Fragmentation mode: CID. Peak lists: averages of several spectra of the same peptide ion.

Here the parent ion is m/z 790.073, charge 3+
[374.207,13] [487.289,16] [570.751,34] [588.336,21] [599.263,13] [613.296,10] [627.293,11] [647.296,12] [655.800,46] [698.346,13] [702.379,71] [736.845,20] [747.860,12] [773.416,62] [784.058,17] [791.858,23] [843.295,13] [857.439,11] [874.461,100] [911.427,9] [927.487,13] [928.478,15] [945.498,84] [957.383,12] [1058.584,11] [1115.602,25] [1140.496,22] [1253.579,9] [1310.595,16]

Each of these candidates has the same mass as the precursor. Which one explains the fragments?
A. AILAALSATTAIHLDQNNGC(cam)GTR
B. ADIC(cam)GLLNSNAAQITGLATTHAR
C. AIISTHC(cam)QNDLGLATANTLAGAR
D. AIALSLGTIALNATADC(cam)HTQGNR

C (AIISTHC(cam)QNDLGLATANTLAGAR). Matched ions (b and y): 0 for A, 2 for B, 17 for C and 0 for D.

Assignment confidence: confident, 99%
Peak identities: 374.21: y4, 487.29: y5, 570.75: b10++, 588.34: y6, 627.29: b11++, 647.30: b12-NH3++, 655.80: b12++, 702.38: y7, 747.86: b14++, 773.42: y8, 784.06: p-H2O+++, 857.44: y9-NH3, 874.46: y9, 911.43: b8, 927.49: y10-H2O, 928.48: y10-NH3, 945.50: y10, 1058.58: y11, 1115.60: y12, 1140.50: b10, 1253.58: b11, 1310.60: b12